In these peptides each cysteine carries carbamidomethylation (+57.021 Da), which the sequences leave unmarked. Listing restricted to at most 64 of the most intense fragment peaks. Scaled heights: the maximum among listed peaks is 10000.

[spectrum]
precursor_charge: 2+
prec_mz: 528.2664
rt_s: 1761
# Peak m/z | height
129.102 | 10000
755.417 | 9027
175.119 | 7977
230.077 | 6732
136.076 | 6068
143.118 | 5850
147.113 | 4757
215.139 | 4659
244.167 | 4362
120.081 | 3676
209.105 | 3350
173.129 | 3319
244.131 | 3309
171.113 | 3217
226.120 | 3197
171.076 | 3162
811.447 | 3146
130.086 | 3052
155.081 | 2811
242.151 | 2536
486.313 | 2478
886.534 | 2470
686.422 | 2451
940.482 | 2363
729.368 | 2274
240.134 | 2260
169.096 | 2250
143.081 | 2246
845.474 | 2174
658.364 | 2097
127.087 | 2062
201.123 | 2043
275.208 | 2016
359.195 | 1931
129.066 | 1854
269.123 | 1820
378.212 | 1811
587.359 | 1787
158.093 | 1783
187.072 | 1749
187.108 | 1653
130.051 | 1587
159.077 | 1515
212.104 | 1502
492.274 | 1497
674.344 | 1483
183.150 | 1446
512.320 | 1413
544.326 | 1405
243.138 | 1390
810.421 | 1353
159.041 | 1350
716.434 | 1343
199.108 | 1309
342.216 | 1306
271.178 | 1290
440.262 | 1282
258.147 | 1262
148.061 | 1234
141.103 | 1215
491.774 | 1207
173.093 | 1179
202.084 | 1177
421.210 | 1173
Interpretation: (carb)-DAAPNAGQIR
Certainty: fairly confident, 85%
Other contenders: nothing close
Mods: carbamylation on the N-terminus; Mass error: +2.5 ppm; Intensity explained: 22%; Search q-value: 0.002; Observed mass: 1054.518 Da; Residues whose order the peaks leave open: A6-I9
Fragment matches: 158.093 y1-NH3; 159.041 b1; 175.119 y1; 202.084 a2; 230.077 b2; 240.134 internal AAP; 271.178 y2-NH3; 378.212 y7(2+); 544.326 y5; 658.364 y6; 755.417 y7

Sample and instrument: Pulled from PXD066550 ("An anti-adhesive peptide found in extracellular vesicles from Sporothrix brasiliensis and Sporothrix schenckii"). Taxon: Sporothrix sp. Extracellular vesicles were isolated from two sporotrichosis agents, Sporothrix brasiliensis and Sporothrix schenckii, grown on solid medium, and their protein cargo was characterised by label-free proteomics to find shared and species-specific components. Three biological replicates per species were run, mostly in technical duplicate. Digested with trypsin. Fragmentation by HCD; spectra measured on Orbitrap Exploris 480.